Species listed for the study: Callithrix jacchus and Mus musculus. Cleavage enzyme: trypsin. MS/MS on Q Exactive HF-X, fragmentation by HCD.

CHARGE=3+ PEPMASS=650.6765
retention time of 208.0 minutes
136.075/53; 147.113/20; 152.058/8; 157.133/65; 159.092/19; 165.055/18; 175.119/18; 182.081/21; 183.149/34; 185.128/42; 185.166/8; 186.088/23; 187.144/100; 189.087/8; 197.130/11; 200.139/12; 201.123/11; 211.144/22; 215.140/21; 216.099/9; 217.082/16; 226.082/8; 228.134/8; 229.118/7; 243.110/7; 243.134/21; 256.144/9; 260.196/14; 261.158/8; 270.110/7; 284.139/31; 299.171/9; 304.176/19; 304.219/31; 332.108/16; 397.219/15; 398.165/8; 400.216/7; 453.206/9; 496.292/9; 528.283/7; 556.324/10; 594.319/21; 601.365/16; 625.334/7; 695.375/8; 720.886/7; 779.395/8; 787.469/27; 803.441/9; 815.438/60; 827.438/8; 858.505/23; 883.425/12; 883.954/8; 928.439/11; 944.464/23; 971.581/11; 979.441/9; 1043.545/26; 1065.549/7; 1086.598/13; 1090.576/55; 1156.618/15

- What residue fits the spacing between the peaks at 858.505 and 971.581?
  The two peaks differ by 113.076; this matches leucine or isoleucine (L/I), residue mass 113.084.

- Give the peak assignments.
  136.075 is imm. Y, 147.113 is y1, 157.133 is a2, 185.128 is b2, 187.144 is y3^2, 260.196 is y2, 332.108 is internal-SED, 601.365 is y5, 787.469 is y7, 858.505 is y8, 971.581 is y9, 979.441 is b9, 1086.598 is y10

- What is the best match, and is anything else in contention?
  LASEDYGKDLASVNNLLK - 99%